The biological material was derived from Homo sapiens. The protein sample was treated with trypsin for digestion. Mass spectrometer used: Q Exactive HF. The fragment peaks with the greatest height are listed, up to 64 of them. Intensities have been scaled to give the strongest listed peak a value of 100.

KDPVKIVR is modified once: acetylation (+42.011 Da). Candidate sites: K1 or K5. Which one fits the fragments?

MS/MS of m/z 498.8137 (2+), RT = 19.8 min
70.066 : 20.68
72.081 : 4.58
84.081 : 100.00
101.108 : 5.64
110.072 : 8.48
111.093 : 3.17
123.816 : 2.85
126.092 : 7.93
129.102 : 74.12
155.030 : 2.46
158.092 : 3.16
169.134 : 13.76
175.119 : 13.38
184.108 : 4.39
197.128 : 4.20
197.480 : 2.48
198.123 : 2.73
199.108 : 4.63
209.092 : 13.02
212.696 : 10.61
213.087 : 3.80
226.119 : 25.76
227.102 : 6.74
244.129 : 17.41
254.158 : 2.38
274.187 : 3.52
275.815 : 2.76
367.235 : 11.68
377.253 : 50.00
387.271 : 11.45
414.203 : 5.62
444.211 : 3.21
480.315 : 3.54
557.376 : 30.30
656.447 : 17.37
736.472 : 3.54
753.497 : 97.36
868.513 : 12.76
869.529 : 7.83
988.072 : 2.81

The site is K5: KDPVK(ac)IVR. The site that agrees with y6++ at 377.253, y4 at 557.376 and y6 at 753.497 is K5 and not K1.

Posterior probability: 99%
Assignments: 70.066 (P immonium), 72.081 (V immonium), 84.081 (K-NH3 immonium), 101.108 (a1), 126.092 (K(ac)-NH3 immonium), 158.092 (y1-NH3), 169.134 (int. PV-CO), 175.119 (y1), 197.128 (int. PV), 213.087 (int. DP), 226.119 (b2-H2O), 227.102 (b2-NH3), 244.129 (b2), 274.187 (y2), 367.235 (int. PVK(ac)), 377.253 (y6++), 387.271 (y3), 480.315 (int. PVK(ac)I), 557.376 (y4), 656.447 (y5), 736.472 (y6-NH3), 753.497 (y6)